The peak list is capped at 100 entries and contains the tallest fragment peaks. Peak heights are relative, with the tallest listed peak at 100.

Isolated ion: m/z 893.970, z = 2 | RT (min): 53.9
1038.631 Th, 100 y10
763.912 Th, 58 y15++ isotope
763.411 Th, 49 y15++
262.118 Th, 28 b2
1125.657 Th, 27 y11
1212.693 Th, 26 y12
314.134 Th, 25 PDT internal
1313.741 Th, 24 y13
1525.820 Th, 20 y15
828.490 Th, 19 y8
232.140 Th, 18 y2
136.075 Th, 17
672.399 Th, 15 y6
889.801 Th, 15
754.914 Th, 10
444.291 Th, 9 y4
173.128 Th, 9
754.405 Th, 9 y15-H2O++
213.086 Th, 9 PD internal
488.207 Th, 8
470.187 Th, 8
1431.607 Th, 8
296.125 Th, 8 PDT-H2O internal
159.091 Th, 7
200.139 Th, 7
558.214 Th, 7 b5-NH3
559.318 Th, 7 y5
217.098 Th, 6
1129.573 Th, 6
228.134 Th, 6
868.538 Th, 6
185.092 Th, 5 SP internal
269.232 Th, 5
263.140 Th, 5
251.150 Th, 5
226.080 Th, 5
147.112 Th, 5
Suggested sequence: FNPDTSSPLGVLDVIGR
Estimated confidence: 99%
Modifications: none; Formula: C79H127N21O26; Calculated monoisotopic mass: 1785.9261 Da; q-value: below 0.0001; Source protein: Golgi resident protein GCP60 (NEZAVI_LOCUS139, A0A9P0DVB2); Protein positions: 92-108; Species: Nezara viridula; Measured neutral mass: 1785.925 Da; Residues the ladder does not order: F1-N2, P3-D4, P8-L9, G10-V11, V14-I15, G16-R17

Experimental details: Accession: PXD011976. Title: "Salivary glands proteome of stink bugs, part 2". Origin (species): Nezara viridula. The sample: material: salivary glands; sex and stage: mature female; extract: soluble protein extract, trypsin digest. The peptides result from digestion with trypsin. Analysis was carried out on Q Exactive Plus.